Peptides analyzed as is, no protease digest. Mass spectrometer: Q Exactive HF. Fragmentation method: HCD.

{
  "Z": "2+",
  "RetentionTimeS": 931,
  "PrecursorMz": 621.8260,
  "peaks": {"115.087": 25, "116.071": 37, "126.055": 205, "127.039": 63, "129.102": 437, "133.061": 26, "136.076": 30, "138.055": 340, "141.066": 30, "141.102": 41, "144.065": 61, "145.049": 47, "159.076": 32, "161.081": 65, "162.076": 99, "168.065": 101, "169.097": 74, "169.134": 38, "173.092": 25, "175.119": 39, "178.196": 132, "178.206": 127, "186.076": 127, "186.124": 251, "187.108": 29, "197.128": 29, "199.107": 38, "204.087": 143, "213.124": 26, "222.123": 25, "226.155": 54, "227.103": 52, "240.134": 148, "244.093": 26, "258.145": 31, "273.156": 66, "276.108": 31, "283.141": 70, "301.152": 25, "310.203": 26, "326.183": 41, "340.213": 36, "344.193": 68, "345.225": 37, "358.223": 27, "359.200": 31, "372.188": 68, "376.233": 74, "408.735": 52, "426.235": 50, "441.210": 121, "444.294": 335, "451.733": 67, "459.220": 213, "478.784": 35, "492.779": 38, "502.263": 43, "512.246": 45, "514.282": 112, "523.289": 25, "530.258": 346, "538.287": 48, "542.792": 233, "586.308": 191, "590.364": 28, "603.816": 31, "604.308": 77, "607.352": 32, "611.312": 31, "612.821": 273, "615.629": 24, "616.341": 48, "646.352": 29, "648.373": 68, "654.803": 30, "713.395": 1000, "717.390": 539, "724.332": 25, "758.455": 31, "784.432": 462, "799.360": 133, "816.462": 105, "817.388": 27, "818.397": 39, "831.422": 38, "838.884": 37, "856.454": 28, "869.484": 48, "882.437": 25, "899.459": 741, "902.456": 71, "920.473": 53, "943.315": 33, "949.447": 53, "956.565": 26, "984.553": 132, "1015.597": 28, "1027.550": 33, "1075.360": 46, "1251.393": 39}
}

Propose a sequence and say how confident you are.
{"ASGKDAPGDVGLR": "high, 99%"}

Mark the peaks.
m/z 713.395: y7
m/z 899.459: y9
m/z 784.432: y8
m/z 530.258: b6
m/z 444.294: y4
m/z 612.821: precursor-H2O++
m/z 186.124: internal GK
m/z 542.792: y11++
m/z 459.220: b5
m/z 586.308: y12++
m/z 799.360: b9
m/z 441.210: b5-H2O
m/z 514.282: y10++
m/z 169.097: internal AP
m/z 372.188: internal GKDA
m/z 344.193: b4
m/z 273.156: internal SGK
m/z 616.341: y6
m/z 512.246: b6-H2O
m/z 502.263: a6
m/z 141.102: internal AP-CO
m/z 326.183: b4-H2O
m/z 175.119: y1
m/z 345.225: y3
m/z 1027.550: y10
m/z 159.076: b2
m/z 141.066: b2-H2O
m/z 301.152: internal GKD
m/z 882.437: y9-NH3

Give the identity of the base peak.
The ion y7 gives the peak at m/z 713.395; it corresponds to the last 7 residues (PGDVGLR), charge 1+.

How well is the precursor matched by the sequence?
Error in ppm: +0.8 (calculated m/z 621.8255).

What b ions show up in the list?
b2, b4, b5, b6 and b9.

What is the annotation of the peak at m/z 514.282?
For m/z 514.282, the assignment is y10++: the last 10 residues (KDAPGDVGLR), charge 2+.